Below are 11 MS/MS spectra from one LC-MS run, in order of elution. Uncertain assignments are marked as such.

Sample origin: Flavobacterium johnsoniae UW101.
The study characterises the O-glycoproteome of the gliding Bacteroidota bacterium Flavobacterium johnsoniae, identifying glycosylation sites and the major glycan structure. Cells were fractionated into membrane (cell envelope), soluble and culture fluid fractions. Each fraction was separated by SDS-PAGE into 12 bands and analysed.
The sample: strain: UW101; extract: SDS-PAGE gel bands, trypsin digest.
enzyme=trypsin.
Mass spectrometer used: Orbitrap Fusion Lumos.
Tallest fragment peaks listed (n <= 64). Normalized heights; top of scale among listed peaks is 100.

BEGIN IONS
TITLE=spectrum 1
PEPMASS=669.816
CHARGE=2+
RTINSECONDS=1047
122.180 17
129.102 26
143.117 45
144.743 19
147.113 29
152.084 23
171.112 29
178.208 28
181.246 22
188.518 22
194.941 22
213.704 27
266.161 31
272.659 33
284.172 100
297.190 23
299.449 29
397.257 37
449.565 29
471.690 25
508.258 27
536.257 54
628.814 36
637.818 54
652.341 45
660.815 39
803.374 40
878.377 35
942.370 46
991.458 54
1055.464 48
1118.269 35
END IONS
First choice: GLNGGHSGM(+15.99)DIHK - 0.90
Peaks accounted for: 129.102 y1-H2O; 143.117 a2; 147.113 y1; 171.112 b2; 266.161 y2-H2O; 284.172 y2; 397.257 y3; 471.690 b10 2+; 536.257 b6; 637.818 prec-CH4SO 2+; 652.341 y6-CH4SO; 660.815 prec-H2O 2+; 803.374 y7; 878.377 b10-CH4SO; 942.370 b10; 991.458 b11-CH4SO; 1055.464 b11

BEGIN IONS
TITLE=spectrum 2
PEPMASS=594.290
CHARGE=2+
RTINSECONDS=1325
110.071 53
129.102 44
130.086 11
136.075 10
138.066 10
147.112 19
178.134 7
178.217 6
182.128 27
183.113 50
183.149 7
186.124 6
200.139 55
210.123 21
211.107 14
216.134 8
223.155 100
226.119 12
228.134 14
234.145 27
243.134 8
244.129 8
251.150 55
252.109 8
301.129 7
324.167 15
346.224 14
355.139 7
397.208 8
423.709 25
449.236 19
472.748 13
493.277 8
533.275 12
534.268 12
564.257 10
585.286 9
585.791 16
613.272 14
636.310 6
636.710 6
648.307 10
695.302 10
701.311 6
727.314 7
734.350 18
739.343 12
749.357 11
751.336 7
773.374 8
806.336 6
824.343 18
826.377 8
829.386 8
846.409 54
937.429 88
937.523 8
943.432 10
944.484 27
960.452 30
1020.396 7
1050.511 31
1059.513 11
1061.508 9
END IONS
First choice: HILEMDSQSK - 0.99
Peaks accounted for: 110.071 imm. H; 129.102 y1-H2O; 130.086 y1-NH3; 147.112 y1; 216.134 y2-H2O; 223.155 a2; 234.145 y2; 243.134 int(LE); 251.150 b2; 346.224 b3-H2O; 449.236 y4; 493.277 b4; 564.257 y5; 585.286 prec-H2O 2+; 695.302 y6; 739.343 b6; 806.336 y7-H2O; 824.343 y7; 826.377 b7; 937.429 y8; 1050.511 y9

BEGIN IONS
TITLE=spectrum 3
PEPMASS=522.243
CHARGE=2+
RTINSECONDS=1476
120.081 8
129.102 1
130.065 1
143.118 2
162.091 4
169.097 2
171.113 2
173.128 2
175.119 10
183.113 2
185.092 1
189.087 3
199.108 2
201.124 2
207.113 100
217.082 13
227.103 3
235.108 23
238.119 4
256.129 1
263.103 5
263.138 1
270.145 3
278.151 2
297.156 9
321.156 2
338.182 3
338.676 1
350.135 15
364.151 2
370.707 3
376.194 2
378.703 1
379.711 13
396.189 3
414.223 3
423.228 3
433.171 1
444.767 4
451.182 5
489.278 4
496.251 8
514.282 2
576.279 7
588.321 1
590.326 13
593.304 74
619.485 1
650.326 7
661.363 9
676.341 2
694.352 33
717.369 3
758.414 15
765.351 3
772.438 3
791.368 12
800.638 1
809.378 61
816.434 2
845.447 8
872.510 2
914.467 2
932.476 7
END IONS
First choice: SFDTPGTYR - 0.99
Peaks accounted for: 120.081 imm. F; 171.113 int(TP-CO); 175.119 y1; 189.087 int(DT-CO); 199.108 int(TP); 207.113 a2; 217.082 int(DT); 235.108 b2; 238.119 int(TPG-H2O); 256.129 int(TPG); 263.103 int(FD); 297.156 y5 2+; 321.156 y2-NH3; 338.182 y2; 338.676 y6-H2O 2+; 350.135 b3; 364.151 int(FDT); 396.189 y7-H2O 2+; 433.171 b4-H2O; 451.182 b4; 496.251 y4; 576.279 y5-NH3; 593.304 y5; 676.341 y6-H2O; 694.352 y6; 791.368 y7-H2O; 809.378 y7

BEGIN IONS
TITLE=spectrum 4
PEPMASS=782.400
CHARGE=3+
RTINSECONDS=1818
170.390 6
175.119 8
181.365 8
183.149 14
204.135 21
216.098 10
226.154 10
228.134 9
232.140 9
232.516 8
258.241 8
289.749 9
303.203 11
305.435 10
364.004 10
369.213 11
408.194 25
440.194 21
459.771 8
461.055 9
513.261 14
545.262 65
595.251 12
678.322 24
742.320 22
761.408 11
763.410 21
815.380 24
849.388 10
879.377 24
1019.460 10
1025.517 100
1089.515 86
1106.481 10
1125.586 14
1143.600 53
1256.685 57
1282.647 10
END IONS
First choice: KPGTLVTSNTSGIPIHFM(+15.99)SEGR - 0.90
Peaks accounted for: 175.119 y1; 216.098 y4-NH3 2+; 226.154 b2; 232.140 y2; 369.213 int(PGTL); 408.194 y7-CH4SO 2+; 440.194 y7 2+; 513.261 y9-CH4SO 2+; 545.262 y9 2+; 595.251 y5; 678.322 y6-CH4SO; 742.320 y6; 815.380 y7-CH4SO; 879.377 y7; 1025.517 y9-CH4SO; 1089.515 y9; 1125.586 b12-H2O; 1143.600 b12; 1256.685 b13; 1282.647 y12-CH4SO

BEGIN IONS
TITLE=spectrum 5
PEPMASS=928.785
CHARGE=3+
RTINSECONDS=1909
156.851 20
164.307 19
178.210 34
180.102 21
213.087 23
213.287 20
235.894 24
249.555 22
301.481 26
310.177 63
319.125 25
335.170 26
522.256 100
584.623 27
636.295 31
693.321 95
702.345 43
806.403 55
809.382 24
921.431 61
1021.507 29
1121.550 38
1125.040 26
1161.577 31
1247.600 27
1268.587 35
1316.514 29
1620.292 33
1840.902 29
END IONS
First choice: KYPEHAHANLAGNIM(+15.99)TVDIGNPDYK - 0.90
Peaks accounted for: 213.087 int(PD); 310.177 y2; 522.256 y4; 636.295 y5; 693.321 y6; 702.345 b13 2+; 806.403 y7; 921.431 y8; 1121.550 y10; 1125.040 y21-H2O 2+; 1161.577 b10; 1268.587 y11

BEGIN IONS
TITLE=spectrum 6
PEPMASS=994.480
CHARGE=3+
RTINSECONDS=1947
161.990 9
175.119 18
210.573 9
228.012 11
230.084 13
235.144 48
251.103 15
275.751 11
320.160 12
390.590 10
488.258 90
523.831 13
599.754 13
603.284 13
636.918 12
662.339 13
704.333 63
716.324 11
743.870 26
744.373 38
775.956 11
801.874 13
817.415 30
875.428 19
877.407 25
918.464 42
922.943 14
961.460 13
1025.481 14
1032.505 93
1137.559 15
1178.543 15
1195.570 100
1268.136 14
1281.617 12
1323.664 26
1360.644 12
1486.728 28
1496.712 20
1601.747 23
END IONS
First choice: VYGEGQKDFISGVDYKYNTITDAQNR - 0.99
Peaks accounted for: 175.119 y1; 235.144 a2; 320.160 b3; 488.258 y4; 603.284 y5; 662.339 y11 2+; 704.333 y6; 743.870 y12 2+; 744.373 b7-H2O; 817.415 y7; 877.407 b8; 918.464 y8; 922.943 y16 2+; 961.460 y25 3+; 1032.505 y9; 1137.559 b10; 1178.543 y10-NH3; 1195.570 y10; 1281.617 b12; 1323.664 y11; 1486.728 y12; 1601.747 y13

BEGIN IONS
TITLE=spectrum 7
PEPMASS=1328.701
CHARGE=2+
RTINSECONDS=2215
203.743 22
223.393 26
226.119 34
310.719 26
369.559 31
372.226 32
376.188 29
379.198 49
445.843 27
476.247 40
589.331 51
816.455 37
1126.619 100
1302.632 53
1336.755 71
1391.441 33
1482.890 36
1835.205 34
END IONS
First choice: VSGYIINDDSKQPLPNVNIINTNK - 0.60; alternatively anything else - 0.40
Peaks accounted for: 226.119 b3-H2O; 476.247 y4; 589.331 y5; 816.455 y7; 1126.619 y10; 1302.632 b12-H2O; 1336.755 y12

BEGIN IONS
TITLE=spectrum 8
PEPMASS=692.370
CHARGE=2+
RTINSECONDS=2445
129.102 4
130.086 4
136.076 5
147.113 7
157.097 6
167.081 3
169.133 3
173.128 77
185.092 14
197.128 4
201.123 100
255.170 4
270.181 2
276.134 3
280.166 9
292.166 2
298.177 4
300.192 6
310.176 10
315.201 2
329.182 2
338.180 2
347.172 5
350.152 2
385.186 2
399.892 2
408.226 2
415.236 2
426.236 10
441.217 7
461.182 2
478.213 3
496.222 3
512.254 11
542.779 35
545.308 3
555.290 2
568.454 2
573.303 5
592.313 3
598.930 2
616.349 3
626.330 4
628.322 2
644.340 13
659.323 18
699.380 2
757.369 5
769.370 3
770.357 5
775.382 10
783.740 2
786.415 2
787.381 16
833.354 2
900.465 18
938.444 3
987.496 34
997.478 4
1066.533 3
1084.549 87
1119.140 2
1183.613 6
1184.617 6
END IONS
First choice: SIVPSIQFAMYK - 0.99
Peaks accounted for: 129.102 y1-H2O; 130.086 y1-NH3; 136.076 imm. Y; 147.113 y1; 157.097 int(PS-CO); 167.081 int(PS-H2O); 169.133 int(VP-CO); 173.128 a2; 185.092 int(PS); 197.128 int(VP); 201.123 b2; 276.134 int(QF); 280.166 int(PSI-H2O); 292.166 y2-H2O; 298.177 int(PSI); 300.192 b3; 310.176 y2; 329.182 int(SIQ); 347.172 int(QFA); 350.152 int(FAM); 426.236 int(PSIQ); 441.217 y3; 478.213 int(QFAM); 512.254 y4; 542.779 y9 2+; 573.303 int(PSIQF); 592.313 y10 2+; 644.340 int(PSIQFA); 659.323 y5; 770.357 y6-NH3; 787.381 y6; 900.465 y7; 987.496 y8; 1066.533 y9-H2O; 1084.549 y9; 1183.613 y10; 1184.617 y10 13C

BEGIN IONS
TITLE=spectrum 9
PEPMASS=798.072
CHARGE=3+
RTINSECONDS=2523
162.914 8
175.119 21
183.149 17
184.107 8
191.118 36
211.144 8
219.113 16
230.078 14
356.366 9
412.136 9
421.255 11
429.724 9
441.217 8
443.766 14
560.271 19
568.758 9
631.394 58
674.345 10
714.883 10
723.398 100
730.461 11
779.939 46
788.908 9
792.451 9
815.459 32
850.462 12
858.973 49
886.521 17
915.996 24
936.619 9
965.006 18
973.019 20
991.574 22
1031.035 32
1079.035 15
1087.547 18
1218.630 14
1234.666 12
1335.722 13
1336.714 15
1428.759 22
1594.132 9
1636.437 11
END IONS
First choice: AFNDNNSALPISFDQILNSRR - 0.90
Peaks accounted for: 175.119 y1; 183.149 int(LP-CO); 191.118 a2; 211.144 int(LP); 219.113 b2; 230.078 int(ND); 443.766 y7 2+; 560.271 int(PISFD); 714.883 y12-NH3 2+; 723.398 y12 2+; 779.939 y13 2+; 815.459 y14 2+; 850.462 y15-NH3 2+; 858.973 y15 2+; 886.521 y7; 915.996 y16 2+; 973.019 y17 2+; 1079.035 y19-NH3 2+; 1087.547 y19 2+; 1218.630 y10-NH3; 1428.759 y12-NH3

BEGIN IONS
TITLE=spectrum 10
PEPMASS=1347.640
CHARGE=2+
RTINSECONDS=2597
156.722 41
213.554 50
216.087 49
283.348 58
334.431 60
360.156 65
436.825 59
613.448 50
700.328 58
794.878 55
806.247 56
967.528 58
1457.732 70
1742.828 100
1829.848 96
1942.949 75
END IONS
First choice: AGPFDYTISGPMPDITESTTNAGPVR - 0.60; alternatively anything else - 0.40
Peaks accounted for: 360.156 int(PFD); 794.878 y15 2+; 1457.732 y14; 1742.828 y17; 1829.848 y18; 1942.949 y19

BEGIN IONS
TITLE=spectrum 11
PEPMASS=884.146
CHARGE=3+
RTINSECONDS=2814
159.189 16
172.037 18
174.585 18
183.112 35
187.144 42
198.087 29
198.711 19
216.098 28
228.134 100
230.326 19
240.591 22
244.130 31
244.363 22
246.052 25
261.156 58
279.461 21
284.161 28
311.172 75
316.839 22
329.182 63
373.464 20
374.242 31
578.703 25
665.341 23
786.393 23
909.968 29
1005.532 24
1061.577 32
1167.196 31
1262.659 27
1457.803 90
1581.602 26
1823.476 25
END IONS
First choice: LNTLSLGNSGVHPSVINLMSELINK - 0.90
Peaks accounted for: 198.087 int(NT-H2O); 216.098 int(NT); 228.134 b2; 244.130 y2-NH3; 261.156 y2; 284.161 int(PSV); 311.172 b3-H2O; 329.182 b3; 374.242 y3; 1457.803 y13